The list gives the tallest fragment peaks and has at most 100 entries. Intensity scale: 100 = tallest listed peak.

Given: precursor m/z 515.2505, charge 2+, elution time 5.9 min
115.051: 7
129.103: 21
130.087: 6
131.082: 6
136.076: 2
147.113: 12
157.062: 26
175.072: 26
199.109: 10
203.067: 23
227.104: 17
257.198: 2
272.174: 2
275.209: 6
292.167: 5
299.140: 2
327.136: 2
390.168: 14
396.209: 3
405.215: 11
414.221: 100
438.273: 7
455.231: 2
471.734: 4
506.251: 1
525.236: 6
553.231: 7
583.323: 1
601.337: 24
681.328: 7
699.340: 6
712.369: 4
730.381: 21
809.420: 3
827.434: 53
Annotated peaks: 147.11 y1+ +K, 275.21 y2+ +K, 438.27 y3+ +Y, 601.34 y4+ +Y, 730.38 y5+ +E, 827.43 y6+ +P, 414.22 y6++, 471.73 y7++ +D, 203.07 b2+ +SD, 129.10 y1-H2O+, 130.09 y1-NH3+, 257.20 y2-H2O+, 583.32 y4-H2O+, 712.37 y5-H2O+, 809.42 y6-H2O+, 405.22 y6-H2O++, 175.07 a2+, 199.11 internal PE-CO, 227.10 internal PE, 292.17 internal YK, 299.14 internal YY-CO, 327.14 internal YY, 390.17 internal PEY, 455.23 internal YYK, 553.23 internal PEYY, 681.33 internal PEYYK, 136.08 immonium Y
Candidate: SDPEYYKK
Confidence: 0.99
Precursor mass error: +4.8 ppm | Cleavages seen: 7 of 7 | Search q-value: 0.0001 | From protein: Antitoxin (DEACI_1624, A0A8S0WXH5) | Organism: Acididesulfobacillus acetoxydans

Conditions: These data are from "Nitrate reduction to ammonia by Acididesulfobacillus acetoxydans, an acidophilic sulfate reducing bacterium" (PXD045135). Taxonomy: Acididesulfobacillus acetoxydans. Experimental condition: strain: DSM 29876; material: cells; medium: anoxic basal medium with glycerol and yeast extract; time: mid-exponential phase; treatment: sulfate as electron acceptor (20 mM sulfate). enzyme=trypsin. Mass spectrometer Orbitrap Exploris 480, fragmentation HCD.